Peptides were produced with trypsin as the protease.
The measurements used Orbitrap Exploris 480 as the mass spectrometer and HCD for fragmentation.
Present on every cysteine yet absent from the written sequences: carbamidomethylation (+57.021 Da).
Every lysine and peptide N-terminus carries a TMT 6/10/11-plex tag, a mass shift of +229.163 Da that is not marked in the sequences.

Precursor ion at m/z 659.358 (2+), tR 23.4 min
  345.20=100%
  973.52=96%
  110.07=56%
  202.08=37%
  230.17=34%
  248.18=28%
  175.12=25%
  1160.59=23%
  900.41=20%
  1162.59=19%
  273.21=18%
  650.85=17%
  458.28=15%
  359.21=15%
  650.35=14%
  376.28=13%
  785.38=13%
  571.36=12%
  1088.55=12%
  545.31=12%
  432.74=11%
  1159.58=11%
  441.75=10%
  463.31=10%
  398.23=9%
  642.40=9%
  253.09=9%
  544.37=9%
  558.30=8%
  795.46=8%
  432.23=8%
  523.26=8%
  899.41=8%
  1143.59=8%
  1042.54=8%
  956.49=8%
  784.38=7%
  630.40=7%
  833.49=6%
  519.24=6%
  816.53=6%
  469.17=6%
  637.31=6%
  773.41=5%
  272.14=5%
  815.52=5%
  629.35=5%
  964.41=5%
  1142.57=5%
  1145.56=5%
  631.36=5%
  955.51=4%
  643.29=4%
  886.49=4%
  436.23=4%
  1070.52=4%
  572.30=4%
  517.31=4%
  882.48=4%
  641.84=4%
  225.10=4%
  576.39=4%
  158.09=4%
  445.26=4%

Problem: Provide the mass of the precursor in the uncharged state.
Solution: 1316.701 Da, calculated as (m/z − 1.00728) × 2.

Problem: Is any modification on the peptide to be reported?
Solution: Yes. Reportable: deamidation on N1.

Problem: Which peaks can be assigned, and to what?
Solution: 345.20 b1, 973.52 y8, 110.07 H immonium, 230.17 cleaved tag, 175.12 y1, 650.85 p-NH3(2+), 650.35 p-H2O(2+), 545.31 b3, 432.74 b6-H2O(2+), 441.75 b6(2+), 398.23 b5(2+), 795.46 b5, 432.23 b2, 523.26 y4, 956.49 y8-NH3, 773.41 y6, 272.14 y2-NH3, 955.51 y8-H2O, 643.29 y5-NH3, 886.49 y7, 436.23 y3, 572.30 b8(2+), 517.31 a3, 882.48 b6, 225.10 internal HS, 158.09 y1-NH3

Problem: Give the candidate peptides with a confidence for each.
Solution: N[Deamidated]SIIHSFNR (confidence 0.99)

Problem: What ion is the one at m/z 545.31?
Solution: What appears at m/z 545.31 is b3, namely the first 3 residues (NSI), charge 1+.

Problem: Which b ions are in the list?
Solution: b1, b2, b3, b5, b6 and b8.

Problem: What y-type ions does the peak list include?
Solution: y1, y3, y4, y6, y7 and y8.